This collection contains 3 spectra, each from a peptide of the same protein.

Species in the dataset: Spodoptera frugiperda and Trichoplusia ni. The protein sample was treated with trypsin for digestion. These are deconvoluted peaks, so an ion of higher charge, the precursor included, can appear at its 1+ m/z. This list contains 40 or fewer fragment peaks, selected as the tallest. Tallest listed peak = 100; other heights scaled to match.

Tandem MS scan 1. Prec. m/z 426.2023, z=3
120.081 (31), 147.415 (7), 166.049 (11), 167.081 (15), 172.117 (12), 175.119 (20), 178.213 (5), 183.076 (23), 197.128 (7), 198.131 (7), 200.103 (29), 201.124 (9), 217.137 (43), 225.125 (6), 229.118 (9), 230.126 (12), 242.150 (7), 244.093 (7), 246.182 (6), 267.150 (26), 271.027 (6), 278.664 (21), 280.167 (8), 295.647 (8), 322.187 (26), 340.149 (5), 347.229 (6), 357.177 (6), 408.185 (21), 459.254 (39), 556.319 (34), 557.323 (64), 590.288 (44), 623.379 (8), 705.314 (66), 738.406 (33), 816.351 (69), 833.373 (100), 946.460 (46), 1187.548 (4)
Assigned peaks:
175.119 y1 +R
322.187 y2 +F
230.126 y3^2 +H
590.288 y4 +M
295.647 y4^2
705.314 y5 +D
833.373 y6 +Q
946.460 y7 +L
200.103 b2 +AQ
816.351 y6-NH3
408.185 y6-H2O^2
1187.548 y9-H2O
183.076 b2-NH3
242.150 internal-LQ
244.093 internal-QD
357.177 internal-LQD
120.081 F immonium
Putative peptide: AQMLQDMHFR
Confidence in the match: 99%

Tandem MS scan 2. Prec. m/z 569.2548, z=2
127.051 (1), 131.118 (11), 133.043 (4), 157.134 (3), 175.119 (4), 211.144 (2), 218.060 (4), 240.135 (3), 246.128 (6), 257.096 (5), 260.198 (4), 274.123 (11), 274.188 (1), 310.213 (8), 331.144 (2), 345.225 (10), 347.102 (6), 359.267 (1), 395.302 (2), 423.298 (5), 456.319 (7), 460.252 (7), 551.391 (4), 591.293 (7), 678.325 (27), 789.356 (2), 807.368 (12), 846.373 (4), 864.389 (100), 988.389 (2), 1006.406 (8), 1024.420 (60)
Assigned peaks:
175.119 y1 +R
274.188 y2 +V
345.225 y3 +A
460.252 y4 +D
591.293 y5 +M
678.325 y6 +S
807.368 y7 +E
864.389 y8 +G
1024.420 y9 +C[+57.0215]
274.123 b2 +IC[+57.0215]
331.144 b3 +G
789.356 y7-H2O
846.373 y8-H2O
1006.406 y9-H2O
246.128 a2
218.060 internal-C[+57.0215]G
347.102 internal-C[+57.0215]GE
133.043 C(cam) immonium
Putative peptide: IC[+57.0215]GESMDAVR
Confidence in the match: 99%

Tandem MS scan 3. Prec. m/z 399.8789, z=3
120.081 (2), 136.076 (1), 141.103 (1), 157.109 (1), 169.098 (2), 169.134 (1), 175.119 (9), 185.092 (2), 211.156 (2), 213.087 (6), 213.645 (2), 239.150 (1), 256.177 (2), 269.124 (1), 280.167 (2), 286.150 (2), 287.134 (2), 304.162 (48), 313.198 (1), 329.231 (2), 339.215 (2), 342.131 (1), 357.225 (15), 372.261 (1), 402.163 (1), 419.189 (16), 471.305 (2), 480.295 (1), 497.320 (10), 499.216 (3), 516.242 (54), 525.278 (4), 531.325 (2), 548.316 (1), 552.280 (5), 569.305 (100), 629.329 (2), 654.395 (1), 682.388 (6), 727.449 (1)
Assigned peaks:
175.119 y1 +R
304.162 y2 +E
419.189 y3 +D
516.242 y4 +P
629.329 y5 +L
256.177 b2 +RV
357.225 b3 +T
569.305 b5 +PD
682.388 b6 +L
157.109 y1-H2O
286.150 y2-H2O
287.134 y2-NH3
402.163 y3-NH3
499.216 y4-NH3
239.150 b2-NH3
120.081 b2-NH3^2
339.215 b3-H2O
552.280 b5-NH3
329.231 a3
654.395 a6
185.092 internal-PD-CO
213.087 internal-PD
342.131 internal-PDE
Putative peptide: RVTPDLPDER
Confidence in the match: 99%

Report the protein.
Fragile X mental retardation syndrome-related protein 1 (LOC113496729, A0A7E5VU29, Trichoplusia ni).

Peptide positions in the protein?
AQMLQDMHFR (182-191), ICGESMDAVR (266-275), RVTPDLPDER (418-427).

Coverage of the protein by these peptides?
5%, that is 30 of 604 residues.